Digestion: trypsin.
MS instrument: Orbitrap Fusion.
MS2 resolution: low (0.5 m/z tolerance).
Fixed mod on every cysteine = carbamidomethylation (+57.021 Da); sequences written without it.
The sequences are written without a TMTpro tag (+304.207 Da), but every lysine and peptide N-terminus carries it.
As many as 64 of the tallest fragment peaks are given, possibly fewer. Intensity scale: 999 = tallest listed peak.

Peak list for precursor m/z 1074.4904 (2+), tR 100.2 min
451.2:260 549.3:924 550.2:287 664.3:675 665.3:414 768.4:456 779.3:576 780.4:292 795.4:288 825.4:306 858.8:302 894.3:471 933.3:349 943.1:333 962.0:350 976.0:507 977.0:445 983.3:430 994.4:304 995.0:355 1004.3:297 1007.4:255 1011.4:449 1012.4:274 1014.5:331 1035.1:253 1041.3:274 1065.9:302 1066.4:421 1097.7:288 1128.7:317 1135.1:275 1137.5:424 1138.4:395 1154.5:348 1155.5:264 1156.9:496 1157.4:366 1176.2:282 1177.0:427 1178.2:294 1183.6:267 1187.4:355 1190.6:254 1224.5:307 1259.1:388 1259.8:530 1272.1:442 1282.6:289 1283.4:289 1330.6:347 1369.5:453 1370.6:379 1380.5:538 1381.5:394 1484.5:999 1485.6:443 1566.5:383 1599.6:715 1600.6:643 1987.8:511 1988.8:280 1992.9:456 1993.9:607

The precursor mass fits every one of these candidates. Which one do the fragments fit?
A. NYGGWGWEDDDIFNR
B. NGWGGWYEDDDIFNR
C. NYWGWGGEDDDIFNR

Candidate C. Series b and y, matched ions: 8 for A, 7 for B and 13 for C.

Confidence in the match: secure, 99%
Ion assignments: 549.3 (y4), 664.3 (y5), 779.3 (y6), 894.3 (y7), 1137.5 (y10), 1380.5 (y12), 1566.5 (y13), 768.4 (b3), 825.4 (b4), 1011.4 (b5), 1369.5 (b9), 1484.5 (b10), 1599.6 (b11), 994.4 (b5-NH3), 550.2 (y4 iso1), 780.4 (y6 iso1), 1012.4 (b5 iso1), 1370.6 (b9 iso1), 1381.5 (y12 iso1), 1485.6 (b10 iso1), 1600.6 (b11 iso1)